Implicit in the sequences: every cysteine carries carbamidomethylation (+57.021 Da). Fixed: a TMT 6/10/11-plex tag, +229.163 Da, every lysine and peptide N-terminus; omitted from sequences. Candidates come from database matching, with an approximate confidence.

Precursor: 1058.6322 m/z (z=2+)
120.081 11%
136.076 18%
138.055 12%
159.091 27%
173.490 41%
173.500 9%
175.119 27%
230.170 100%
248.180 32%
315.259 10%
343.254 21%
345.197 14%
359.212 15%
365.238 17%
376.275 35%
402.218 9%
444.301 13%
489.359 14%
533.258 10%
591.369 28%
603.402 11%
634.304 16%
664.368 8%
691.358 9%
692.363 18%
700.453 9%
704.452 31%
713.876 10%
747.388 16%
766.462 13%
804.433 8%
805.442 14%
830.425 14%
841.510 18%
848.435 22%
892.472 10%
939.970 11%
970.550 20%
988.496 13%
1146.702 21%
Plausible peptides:
- LTFLHEPAVLYNLK - 0.99
Precursor error: +0.0 ppm; Explained intensity: 50%
Ion assignments: 230.170 -> intact tag, 376.275 -> y1+, 704.452 -> b4+, 591.369 -> b3+, 1146.702 -> y8+, 343.254 -> b1+, 970.550 -> b6+, 841.510 -> b5+, 136.076 -> Imm-Y, 805.442 -> b12-H2O++, 489.359 -> y2+, 766.462 -> y4+, 444.301 -> b2+, 603.402 -> y3+, 120.081 -> Imm-F, 315.259 -> a1+

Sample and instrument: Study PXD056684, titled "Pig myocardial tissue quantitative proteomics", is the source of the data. The sample derives from Sus scrofa domesticus. Sample details: strain: Large White; material: myocardial tissue. The digesting enzyme was trypsin. Acquisition: HCD on Orbitrap Fusion.